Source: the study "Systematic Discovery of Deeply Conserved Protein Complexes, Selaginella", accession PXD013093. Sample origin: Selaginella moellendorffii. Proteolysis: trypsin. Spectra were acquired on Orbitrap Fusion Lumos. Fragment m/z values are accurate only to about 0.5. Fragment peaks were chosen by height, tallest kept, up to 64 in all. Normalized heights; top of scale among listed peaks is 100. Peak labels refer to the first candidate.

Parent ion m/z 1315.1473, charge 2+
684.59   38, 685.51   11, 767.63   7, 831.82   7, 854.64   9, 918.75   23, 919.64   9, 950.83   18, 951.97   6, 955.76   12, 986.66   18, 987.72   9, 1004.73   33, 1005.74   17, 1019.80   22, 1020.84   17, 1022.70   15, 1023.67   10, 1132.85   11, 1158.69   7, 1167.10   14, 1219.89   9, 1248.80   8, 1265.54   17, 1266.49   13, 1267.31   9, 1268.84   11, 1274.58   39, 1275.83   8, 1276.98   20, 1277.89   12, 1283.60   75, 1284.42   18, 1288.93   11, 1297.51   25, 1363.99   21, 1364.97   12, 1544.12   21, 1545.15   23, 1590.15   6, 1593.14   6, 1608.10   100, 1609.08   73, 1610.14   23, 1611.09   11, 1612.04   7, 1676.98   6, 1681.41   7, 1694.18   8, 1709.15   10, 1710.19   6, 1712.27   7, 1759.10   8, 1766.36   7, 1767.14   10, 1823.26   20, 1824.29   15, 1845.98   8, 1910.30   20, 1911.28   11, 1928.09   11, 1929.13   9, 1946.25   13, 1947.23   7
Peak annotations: 684.59 is y6, 685.51 is y6 13C, 831.82 is y7, 918.75 is y8, 919.64 is y8 13C, 955.76 is y19^2, 1004.73 is b11-18, 1005.74 is b11-18 13C, 1019.80 is y9, 1020.84 is y9 13C, 1022.70 is b11, 1023.67 is b11 13C, 1132.85 is y10, 1219.89 is y11, 1248.80 is b13-18, 1276.98 is y12, 1277.89 is y12 13C, 1363.99 is y13, 1364.97 is y13 13C, 1590.15 is y15-18, 1593.14 is b17-18, 1608.10 is y15, 1609.08 is y15 13C, 1694.18 is b18-18, 1709.15 is y16, 1710.19 is y16 13C, 1712.27 is b18, 1823.26 is y18, 1824.29 is y18 13C, 1910.30 is y19, 1911.28 is y19 13C, 1928.09 is b20-18, 1929.13 is b20-18 13C, 1946.25 is b20, 1947.23 is b20 13C
Best candidate: SPLYGTTSGGTPFSGSLTSM[Oxidation]PLEGLR 0.99
Modified residues: oxidation on M20; Chemical formula: C114H181N29O40S; Calculated mass: 2628.2741 Da; Explained intensity: 59%; Bonds covered: 12 of 25; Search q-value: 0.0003; Taxon: Selaginella moellendorffii; Residues whose order the peaks leave open: S1-T7, P12-F13, P21-R26